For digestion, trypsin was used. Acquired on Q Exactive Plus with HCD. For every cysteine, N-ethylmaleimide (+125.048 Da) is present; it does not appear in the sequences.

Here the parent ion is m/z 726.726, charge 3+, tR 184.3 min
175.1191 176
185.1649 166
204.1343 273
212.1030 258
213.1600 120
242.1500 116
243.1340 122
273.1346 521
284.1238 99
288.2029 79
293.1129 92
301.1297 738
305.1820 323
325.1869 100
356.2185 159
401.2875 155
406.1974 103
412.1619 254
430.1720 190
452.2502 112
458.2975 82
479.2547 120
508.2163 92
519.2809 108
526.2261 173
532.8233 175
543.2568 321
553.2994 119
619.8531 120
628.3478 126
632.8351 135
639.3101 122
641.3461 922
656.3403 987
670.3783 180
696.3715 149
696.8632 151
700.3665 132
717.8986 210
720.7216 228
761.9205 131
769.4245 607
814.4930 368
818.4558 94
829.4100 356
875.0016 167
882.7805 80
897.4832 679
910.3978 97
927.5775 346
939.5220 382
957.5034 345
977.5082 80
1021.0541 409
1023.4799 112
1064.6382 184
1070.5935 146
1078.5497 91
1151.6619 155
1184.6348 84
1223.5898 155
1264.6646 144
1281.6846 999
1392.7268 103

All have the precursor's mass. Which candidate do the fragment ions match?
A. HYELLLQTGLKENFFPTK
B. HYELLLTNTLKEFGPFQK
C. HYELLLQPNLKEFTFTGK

Candidate C. Matched fragment ions of the b and y series: 13 for A, 10 for B and 23 for C.

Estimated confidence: almost certain
Matched peaks: [(204.1343, "y2"), (305.1820, "y3"), (452.2502, "y4"), (553.2994, "y5"), (700.3665, "y6"), (829.4100, "y7"), (957.5034, "y8"), (479.2547, "y8++"), (1070.5935, "y9"), (1184.6348, "y10"), (1281.6846, "y11"), (641.3461, "y11++"), (761.9205, "y13++"), (818.4558, "y14++"), (875.0016, "y15++"), (939.5220, "y16++"), (1021.0541, "y17++"), (301.1297, "b2"), (430.1720, "b3"), (543.2568, "b4"), (656.3403, "b5"), (769.4245, "b6"), (897.4832, "b7"), (1264.6646, "y11-NH3"), (632.8351, "y11-NH3++"), (1392.7268, "y12-NH3"), (696.3715, "y12-H2O++"), (696.8632, "y12-NH3++"), (412.1619, "b3-H2O"), (977.5082, "b8-NH3"), (273.1346, "a2"), (628.3478, "a5"), (720.7216, "parent-H2O+++"), (212.1030, "internal PN"), (242.1500, "internal LQ"), (243.1340, "internal EL"), (293.1129, "internal YE"), (325.1869, "internal PNL"), (356.2185, "internal ELL"), (406.1974, "internal YEL"), (519.2809, "internal YELL")]